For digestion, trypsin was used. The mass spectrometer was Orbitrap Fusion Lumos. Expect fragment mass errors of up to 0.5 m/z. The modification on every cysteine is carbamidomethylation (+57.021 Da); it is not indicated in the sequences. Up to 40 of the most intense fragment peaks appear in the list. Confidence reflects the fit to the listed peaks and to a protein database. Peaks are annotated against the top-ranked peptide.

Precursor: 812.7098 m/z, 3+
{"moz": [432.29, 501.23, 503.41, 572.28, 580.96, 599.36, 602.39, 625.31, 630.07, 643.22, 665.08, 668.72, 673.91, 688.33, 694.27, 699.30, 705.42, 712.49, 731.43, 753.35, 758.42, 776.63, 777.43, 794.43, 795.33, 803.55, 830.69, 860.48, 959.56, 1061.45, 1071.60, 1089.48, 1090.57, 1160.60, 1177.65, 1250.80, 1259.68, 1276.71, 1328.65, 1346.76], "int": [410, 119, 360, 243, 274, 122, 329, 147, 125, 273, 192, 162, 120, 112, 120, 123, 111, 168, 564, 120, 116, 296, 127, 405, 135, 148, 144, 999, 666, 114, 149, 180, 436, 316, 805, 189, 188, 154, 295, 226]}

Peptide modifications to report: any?
No modification to report.

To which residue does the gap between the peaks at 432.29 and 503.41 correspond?
The two peaks differ by 71.12; this matches alanine (A), residue mass 71.04.

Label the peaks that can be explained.
- 432.29: y4+
- 503.41: y5+
- 602.39: y6+
- 731.43: y7+
- 860.48: y8+
- 959.56: y9+
- 1090.57: y10+
- 1177.65: y11+
- 1276.71: y12+
- 803.55: y15++
- 501.23: b5+
- 572.28: b6+
- 643.22: b7+
- 1089.48: b11+
- 1160.60: b12+
- 580.96: b12++
- 1346.76: b14+
- 673.91: b14++
- 794.43: y15-H2O++
- 625.31: b7-H2O+
- 1328.65: b14-H2O+
- 665.08: b14-H2O++
- 1061.45: a11+
- 630.07: y12-H2O++ or b13++
- 1259.68: b13+ or y12-NH3+

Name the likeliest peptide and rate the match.
AADDQAASTEEAVSMVEEVAGISR 0.99